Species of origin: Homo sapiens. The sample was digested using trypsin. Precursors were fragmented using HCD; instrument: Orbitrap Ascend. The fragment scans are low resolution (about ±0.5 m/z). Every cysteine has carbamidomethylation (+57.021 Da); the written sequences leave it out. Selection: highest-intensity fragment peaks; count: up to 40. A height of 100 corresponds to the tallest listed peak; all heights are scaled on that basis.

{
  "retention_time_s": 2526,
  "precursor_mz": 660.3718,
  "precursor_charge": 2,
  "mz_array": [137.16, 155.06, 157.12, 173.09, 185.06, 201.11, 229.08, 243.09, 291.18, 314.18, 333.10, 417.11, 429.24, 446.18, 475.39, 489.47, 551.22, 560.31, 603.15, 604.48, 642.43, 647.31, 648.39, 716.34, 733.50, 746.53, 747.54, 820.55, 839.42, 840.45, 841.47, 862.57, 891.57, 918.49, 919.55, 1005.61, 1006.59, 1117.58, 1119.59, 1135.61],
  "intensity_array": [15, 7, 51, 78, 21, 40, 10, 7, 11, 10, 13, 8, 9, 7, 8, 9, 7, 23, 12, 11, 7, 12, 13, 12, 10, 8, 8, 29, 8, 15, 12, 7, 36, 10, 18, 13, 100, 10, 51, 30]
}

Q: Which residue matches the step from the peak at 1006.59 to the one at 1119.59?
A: The distance between the peaks is 113.00, which fits the residue mass of leucine or isoleucine (L/I), 113.08.

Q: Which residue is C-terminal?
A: Lysine, symbol K.

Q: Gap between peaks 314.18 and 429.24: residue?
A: That is a gap of 115.06, so it matches aspartate (D) (residue mass 115.03).

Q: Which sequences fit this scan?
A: {"SLLDASEEAIK[Label:13C(6)15N(2)]K[Label:13C(6)15N(2)]": "very strong"}

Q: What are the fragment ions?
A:
- 137.16: y1-H2O
- 155.06: y1
- 173.09: a2
- 201.11: b2
- 291.18: y2
- 314.18: b3
- 429.24: b4
- 446.18: y8++
- 475.39: y4
- 551.22: y10-H2O++
- 560.31: y10++
- 604.48: y5
- 716.34: b7
- 733.50: y6
- 820.55: y7
- 891.57: y8
- 1006.59: y9
- 1119.59: y10

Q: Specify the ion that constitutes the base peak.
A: m/z 1006.59 represents y9, namely the last 9 residues (DASEEAIKK), charge 1+.

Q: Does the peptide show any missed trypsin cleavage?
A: Missed sites: 0.